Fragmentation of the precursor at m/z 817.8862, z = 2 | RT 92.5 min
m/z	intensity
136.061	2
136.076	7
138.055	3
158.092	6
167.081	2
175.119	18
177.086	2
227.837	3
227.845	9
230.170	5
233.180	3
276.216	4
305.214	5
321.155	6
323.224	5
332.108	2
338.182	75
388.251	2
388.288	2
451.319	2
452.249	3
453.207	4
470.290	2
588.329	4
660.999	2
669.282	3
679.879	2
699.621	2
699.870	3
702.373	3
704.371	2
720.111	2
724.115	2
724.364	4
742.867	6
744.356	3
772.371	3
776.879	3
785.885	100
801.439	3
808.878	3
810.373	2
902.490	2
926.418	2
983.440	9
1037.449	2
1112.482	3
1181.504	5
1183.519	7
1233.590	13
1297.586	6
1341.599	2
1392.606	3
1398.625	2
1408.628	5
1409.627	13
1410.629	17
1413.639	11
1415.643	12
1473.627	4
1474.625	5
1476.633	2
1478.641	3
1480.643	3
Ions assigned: 175.119 (y1 +R); 338.182 (y2 +Y); 453.207 (y3 +D); 669.282 (y5 +SE); 926.418 (y8 +GVT); 983.440 (y9 +G); 1112.482 (y10 +E); 1183.519 (y11 +A); 452.249 (b1 +[TMTpro]-M[Oxidation]); 1297.586 (b10); 158.092 (y1-NH3); 321.155 (y2-NH3); 588.329 (b3-CH4SO); 702.373 (b5-CH4SO); 801.439 (b6-CH4SO); 902.490 (b7-CH4SO); 1233.590 (b10-CH4SO); 785.885 (p-CH4SO^2+); 808.878 (p-H2O^2+); 332.108 (internal SED); 136.076 (immonium Y); 305.214 (tag ion)
Best hit: [TMTpro]-M[Oxidation]AEGGVTSEDYR (confident, 99%)
Modifications: a TMTpro tag on the N-terminus and oxidation on M1 | Calculated mass: 1633.7578 Da | Precursor mass error: +0.0 ppm | Backbone bonds with an ion: 8 of 11 | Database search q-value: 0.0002 | Protein match: Ataxin-3 (ATXN3, P54252) | Taxon: Homo sapiens | Neutral mass: 1633.758 Da

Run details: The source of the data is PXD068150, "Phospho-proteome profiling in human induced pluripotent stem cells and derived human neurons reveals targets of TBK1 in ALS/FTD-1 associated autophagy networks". Material from Homo sapiens was analysed. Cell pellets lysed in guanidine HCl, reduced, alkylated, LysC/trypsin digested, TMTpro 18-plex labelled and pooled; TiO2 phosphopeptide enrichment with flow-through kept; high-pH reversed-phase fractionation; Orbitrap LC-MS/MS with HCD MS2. Experimental condition: method: TMTpro 18-plex, Orbitrap HCD MS2. Digestion of the proteins employed trypsin. The experiment used HCD for fragmentation.